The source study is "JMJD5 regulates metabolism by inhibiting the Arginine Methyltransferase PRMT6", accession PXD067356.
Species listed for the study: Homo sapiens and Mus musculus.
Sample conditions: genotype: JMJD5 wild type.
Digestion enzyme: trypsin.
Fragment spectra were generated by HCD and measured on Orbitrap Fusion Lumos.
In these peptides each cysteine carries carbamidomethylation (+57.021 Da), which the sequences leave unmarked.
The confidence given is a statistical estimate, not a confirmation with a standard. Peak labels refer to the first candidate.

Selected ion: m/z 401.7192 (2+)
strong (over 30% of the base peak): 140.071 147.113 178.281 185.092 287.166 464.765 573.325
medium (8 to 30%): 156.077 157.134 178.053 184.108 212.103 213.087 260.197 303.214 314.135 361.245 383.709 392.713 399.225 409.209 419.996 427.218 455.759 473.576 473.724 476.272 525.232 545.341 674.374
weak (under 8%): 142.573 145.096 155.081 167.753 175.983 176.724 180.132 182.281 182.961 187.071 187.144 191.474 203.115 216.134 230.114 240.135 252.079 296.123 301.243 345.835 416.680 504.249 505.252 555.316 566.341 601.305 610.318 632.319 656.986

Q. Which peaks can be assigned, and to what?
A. 147.113 (y1), 212.103 (b2-H2O), 213.087 (b2-NH3), 230.114 (b2), 260.197 (y2), 287.166 (y5²⁺), 296.123 (int TPD-H2O), 314.135 (int TPD), 361.245 (y3), 392.713 (parent-H2O²⁺), 427.218 (int PDTL), 476.272 (y4), 525.232 (b5-H2O), 555.316 (y5-H2O), 573.325 (y5), 674.374 (y6)

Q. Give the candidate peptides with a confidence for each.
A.
- QTPDTLK (99%)

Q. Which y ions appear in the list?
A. y1, y2, y3, y4, y5 and y6.

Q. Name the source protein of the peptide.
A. Protein TASOR (Tasor, Q69ZR9, Mus musculus), residues 933 to 939 (other genes whose proteins hold it: 1).

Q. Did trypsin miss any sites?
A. Count: 0.